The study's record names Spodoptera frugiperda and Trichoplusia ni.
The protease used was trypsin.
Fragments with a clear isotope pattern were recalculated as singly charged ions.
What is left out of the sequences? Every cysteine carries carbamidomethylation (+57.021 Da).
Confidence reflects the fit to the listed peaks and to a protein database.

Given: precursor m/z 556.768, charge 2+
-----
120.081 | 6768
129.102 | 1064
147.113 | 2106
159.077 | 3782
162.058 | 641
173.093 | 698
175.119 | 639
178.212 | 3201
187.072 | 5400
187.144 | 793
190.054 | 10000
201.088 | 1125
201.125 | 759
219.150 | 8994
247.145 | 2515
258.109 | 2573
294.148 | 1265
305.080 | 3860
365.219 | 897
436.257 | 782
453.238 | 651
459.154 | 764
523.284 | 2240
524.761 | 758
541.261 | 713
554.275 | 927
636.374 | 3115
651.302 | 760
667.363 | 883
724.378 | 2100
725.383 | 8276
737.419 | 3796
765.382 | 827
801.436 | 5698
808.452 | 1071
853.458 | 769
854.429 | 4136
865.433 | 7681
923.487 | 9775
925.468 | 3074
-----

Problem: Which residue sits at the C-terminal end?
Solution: Lysine (K).

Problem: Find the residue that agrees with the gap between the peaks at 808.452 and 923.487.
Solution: The interval measures 115.035 and matches aspartate (D), residue mass 115.027.

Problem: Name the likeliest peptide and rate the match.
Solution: [Acetyl]-M[Oxidation]DATLSAFAK - 99%

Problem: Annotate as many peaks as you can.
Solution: 147.113 (y1); 365.219 (y3); 436.257 (y4); 523.284 (y5); 636.374 (y6); 737.419 (y7); 808.452 (y8); 923.487 (y9); 190.054 (b1); 305.080 (b2); 129.102 (y1-H2O); 201.125 (y2-NH3); 453.238 (y9-H2O²⁺); 459.154 (b4-H2O); 162.058 (a1); 159.077 (int SA); 173.093 (int AT); 187.072 (int DA); 120.081 (imm. F)

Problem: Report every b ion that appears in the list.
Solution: b1 and b2.

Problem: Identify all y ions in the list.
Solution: y1, y3, y4, y5, y6, y7, y8 and y9.

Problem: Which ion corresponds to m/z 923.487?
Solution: The peak at m/z 923.487 is assigned to y9, which represents the last 9 residues (DATLSAFAK), charge 1+.